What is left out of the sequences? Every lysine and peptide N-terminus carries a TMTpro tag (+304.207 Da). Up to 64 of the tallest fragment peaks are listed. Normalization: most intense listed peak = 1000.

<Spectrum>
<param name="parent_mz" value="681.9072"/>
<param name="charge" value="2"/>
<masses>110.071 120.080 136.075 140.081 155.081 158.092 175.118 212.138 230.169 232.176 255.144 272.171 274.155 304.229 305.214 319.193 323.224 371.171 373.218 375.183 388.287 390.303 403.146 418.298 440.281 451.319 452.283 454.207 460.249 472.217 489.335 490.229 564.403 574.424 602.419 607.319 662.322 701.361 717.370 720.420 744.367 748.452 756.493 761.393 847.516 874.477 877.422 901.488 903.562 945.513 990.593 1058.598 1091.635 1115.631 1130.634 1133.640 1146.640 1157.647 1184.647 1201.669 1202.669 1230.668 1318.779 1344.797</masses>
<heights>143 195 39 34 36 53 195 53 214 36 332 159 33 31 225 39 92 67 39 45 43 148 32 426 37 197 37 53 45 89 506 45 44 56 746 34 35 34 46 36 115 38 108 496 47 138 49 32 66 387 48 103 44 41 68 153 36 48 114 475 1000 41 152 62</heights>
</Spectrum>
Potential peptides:
1) LALPGFSTPR	99%
Modifications: only the fixed ones
Chemical formula: C57[13C]7H104N14[15N]2O16
Monoisotopic mass: 1361.7992 Da
Precursor error: +0.5 ppm
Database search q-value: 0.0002
Source protein: Arf-GAP with SH3 domain, ANK repeat and PH domain-containing protein 1 (Asap1, Q9QWY8)
Location: 766-775
Neutral mass: 1361.800 Da
Fragment matches: y(1) +R = 175.118, y(2) +P = 272.171, y(3) +T = 373.218, y(4) +S = 460.249, y(5) +F = 607.319, y(7) +PG = 761.393, y(8) +L = 874.477, y(9) +A = 945.513, b(1) +L = 418.298, b(2) +A = 489.335, b(3) +L = 602.419, b(5) +PG = 756.493, b(6) +F = 903.562, b(7) +S = 990.593, b(8) +T = 1091.635, y(1)-NH3 = 158.092, y(2)-NH3 = 255.144, y(7)-NH3 = 744.367, a(1) = 390.303, a(3) = 574.424, internal PG = 155.081, internal PGFST = 490.229, immonium F = 120.080, tag ion = 305.214

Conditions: The sample comes from Mus musculus. Sample details: strain: C57BL/6J; genotype: wild type; mixed in run: ages 6, 15, 24 and 30 months. Digestion enzyme: trypsin. Instrument used: Orbitrap Fusion Lumos.